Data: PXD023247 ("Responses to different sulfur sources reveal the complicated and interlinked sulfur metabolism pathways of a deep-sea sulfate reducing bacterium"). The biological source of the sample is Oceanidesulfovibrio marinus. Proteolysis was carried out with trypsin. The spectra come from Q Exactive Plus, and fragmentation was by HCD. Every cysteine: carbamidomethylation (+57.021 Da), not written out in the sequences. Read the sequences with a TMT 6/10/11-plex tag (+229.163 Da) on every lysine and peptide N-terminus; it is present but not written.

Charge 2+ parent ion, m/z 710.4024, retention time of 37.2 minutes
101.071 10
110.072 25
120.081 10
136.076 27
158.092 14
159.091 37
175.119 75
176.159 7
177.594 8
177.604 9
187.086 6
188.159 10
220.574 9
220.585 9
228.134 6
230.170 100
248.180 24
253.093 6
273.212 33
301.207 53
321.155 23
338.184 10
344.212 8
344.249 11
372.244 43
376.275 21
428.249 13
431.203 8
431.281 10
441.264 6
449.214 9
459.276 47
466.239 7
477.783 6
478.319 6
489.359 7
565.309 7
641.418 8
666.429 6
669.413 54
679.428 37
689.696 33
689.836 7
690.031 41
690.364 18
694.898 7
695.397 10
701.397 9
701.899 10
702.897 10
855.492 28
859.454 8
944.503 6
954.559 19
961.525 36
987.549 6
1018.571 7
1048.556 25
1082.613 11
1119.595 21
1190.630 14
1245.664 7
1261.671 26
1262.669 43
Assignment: AASPIWVQYR [confident]
Mods: only the fixed ones | Theoretical neutral mass: 1418.7873 Da | Error: +2.1 ppm | Share of listed intensity explained: 62% | Organism: Oceanidesulfovibrio marinus | Neutral mass: 1418.790 Da | Order not fixed by the main ion series: P4-I5
Fragment ions:
- 175.119: y1
- 338.184: y2
- 466.239: y3
- 565.309: y4
- 961.525: y7
- 1048.556: y8
- 1119.595: y9
- 301.207: b1
- 372.244: b2
- 459.276: b3
- 669.413: b5
- 855.492: b6
- 954.559: b7
- 1082.613: b8
- 158.092: y1-NH3
- 321.155: y2-NH3
- 449.214: y3-NH3
- 944.503: y7-NH3
- 441.264: b3-H2O
- 273.212: a1
- 344.249: a2
- 431.281: a3
- 641.418: a5
- 701.397: precursor-H2O^2
- 228.134: int(VQ)
- 101.071: imm Q
- 136.076: imm Y
- 159.091: imm W
- 230.170: intact tag
- 701.899: precursor-H2O^2 iso1